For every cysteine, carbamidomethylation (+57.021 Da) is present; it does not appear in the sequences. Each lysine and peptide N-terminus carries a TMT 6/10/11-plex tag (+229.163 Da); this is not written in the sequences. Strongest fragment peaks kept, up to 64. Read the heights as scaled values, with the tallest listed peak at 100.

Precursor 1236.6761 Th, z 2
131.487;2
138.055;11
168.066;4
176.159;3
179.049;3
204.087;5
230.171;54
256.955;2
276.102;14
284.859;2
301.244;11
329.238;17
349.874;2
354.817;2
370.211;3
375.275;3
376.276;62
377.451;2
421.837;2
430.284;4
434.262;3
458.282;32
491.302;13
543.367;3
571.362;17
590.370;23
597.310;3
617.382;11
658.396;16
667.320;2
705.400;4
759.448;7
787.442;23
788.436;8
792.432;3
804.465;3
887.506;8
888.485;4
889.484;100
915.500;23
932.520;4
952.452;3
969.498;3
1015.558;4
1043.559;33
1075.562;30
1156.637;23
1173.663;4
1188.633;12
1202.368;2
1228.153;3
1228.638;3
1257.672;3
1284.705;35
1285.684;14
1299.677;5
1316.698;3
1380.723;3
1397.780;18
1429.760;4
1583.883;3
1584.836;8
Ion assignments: y1+ +K at 376.276, y2+ +D at 491.302, y3+ +V at 590.370, y4+ +D at 705.400, y5+ +S at 792.432, y6+ +P at 889.484, y7+ +W at 1075.562, y8+ +L at 1188.633, y9+ +Q at 1316.698, b1+ +V at 329.238, b2+ +E at 458.282, b3+ +L at 571.362, b4+ +S at 658.396, b5+ +E at 787.442, b6+ +Q at 915.500, b7+ +Q at 1043.559, b8+ +L at 1156.637, b9+ +Q at 1284.705, b10+ +L at 1397.780, b11+ +W at 1583.883, y9-NH3+ at 1299.677, a1+ at 301.244, a2+ at 430.284, a3+ at 543.367, a5+ at 759.448, a6+ at 887.506, a7+ at 1015.558, precursor-NH3++ at 1228.153, int(QQL) at 370.211, intact tag at 230.171
Best candidate: VELSEQQLQLWPSDVDK
Confidence: secure
Mods: only the fixed ones
Molecular formula: C105[13C]8H180N24[15N]2O35
Theoretical neutral mass: 2471.3313 Da
Precursor error: +2.5 ppm
Cleavages seen: 16 of 16

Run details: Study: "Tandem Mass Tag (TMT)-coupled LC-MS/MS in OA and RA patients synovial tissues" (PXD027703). Sample species: Homo sapiens. Conditions of this sample: run type: fraction series; material: synovial tissue; mixed groups: rheumatoid arthritis pools and osteoarthritis pools; extract: high pH reversed-phase peptide fraction. Protein cleavage by trypsin. MS2 spectra: HCD, acquired on Q Exactive.